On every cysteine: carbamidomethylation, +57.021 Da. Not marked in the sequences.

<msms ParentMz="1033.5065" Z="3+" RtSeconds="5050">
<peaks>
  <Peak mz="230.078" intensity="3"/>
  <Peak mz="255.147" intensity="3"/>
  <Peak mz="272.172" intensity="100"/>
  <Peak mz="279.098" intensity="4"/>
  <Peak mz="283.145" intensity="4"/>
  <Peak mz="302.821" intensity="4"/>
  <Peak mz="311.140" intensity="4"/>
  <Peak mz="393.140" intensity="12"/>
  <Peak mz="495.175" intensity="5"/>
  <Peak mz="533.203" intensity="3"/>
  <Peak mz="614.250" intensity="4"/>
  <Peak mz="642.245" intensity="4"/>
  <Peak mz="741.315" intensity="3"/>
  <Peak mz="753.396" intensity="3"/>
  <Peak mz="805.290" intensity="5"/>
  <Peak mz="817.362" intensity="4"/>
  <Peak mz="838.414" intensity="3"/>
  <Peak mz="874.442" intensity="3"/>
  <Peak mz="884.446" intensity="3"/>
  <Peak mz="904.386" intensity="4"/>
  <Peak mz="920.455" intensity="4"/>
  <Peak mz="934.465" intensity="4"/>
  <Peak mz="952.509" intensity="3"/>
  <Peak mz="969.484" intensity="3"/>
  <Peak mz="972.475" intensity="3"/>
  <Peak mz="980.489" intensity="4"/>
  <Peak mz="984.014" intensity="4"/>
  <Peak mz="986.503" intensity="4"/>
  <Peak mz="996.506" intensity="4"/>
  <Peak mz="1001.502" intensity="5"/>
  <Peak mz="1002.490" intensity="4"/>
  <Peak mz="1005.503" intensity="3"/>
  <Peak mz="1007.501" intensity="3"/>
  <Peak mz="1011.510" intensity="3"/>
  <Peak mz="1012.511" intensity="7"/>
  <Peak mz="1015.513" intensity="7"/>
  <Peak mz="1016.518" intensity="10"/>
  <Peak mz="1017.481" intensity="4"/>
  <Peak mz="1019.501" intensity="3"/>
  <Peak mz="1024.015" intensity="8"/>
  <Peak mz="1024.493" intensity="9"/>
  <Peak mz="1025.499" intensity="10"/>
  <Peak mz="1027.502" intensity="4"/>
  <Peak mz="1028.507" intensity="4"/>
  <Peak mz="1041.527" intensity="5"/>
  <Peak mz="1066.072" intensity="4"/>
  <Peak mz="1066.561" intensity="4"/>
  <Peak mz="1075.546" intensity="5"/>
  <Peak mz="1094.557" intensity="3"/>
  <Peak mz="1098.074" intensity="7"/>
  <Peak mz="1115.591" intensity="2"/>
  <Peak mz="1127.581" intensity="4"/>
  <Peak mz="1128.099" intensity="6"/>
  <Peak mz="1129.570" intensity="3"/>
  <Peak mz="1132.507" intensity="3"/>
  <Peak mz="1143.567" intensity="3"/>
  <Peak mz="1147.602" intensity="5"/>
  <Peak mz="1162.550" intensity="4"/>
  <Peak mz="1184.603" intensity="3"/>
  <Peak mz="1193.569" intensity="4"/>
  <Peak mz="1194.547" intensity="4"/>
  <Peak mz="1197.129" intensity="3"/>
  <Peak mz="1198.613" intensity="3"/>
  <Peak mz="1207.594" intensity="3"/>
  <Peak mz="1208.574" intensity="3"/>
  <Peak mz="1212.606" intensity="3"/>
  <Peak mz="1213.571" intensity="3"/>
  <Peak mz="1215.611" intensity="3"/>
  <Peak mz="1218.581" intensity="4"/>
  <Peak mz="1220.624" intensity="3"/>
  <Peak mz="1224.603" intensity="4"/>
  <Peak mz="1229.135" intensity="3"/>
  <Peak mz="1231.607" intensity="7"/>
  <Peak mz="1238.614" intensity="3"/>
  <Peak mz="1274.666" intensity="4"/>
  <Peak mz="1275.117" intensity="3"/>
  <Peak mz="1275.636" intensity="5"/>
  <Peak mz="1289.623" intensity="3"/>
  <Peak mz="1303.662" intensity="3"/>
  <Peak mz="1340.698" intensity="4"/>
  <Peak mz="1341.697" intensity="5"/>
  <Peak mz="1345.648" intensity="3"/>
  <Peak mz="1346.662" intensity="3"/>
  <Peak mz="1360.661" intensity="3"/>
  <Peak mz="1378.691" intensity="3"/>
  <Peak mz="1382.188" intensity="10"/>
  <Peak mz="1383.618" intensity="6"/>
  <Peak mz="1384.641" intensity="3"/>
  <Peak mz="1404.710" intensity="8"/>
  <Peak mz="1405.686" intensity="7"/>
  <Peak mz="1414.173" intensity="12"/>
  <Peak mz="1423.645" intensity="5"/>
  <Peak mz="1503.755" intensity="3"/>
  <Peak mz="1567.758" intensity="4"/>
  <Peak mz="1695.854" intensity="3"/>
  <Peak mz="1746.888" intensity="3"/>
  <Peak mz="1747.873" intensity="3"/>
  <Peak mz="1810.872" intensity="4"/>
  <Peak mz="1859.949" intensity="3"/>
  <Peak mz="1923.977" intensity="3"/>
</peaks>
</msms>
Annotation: {"y2-NH3": 255.147, "y2": 272.172, "b2": 279.098, "b4": 495.175, "a5": 614.250, "b5": 642.245, "b7": 904.386, "b16^2": 980.489, "y16^2": 984.014, "precursor-H2O^3": 1027.502, "y17^2": 1041.527, "y18-CH4SO^2": 1066.072, "y18^2": 1098.074, "y19^2": 1147.602, "y20-NH3^2": 1220.624, "y20^2": 1229.135, "b23^2": 1414.173, "b11": 1423.645}
Assignment: YDTDFYVLDKYPLAVRPFYTM(+15.99)PDPR
Match confidence: 90%
PTMs: oxidation on M21; Error: +2.6 ppm; Explained intensity: 35%; Backbone bonds with an ion: 10 of 24; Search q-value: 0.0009; From protein: Aspartate--tRNA ligase, cytoplasmic (Dars1, Q922B2); Protein positions: 384-408; Protein's organism: Mus musculus; Stretches of unproven order: Y1-D2, T3-D4, K10-Y11, P12-R16, P17-D23, P24-R25

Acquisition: Organism: Mus musculus. Protein digestion was performed with trypsin. Dissociation method: HCD.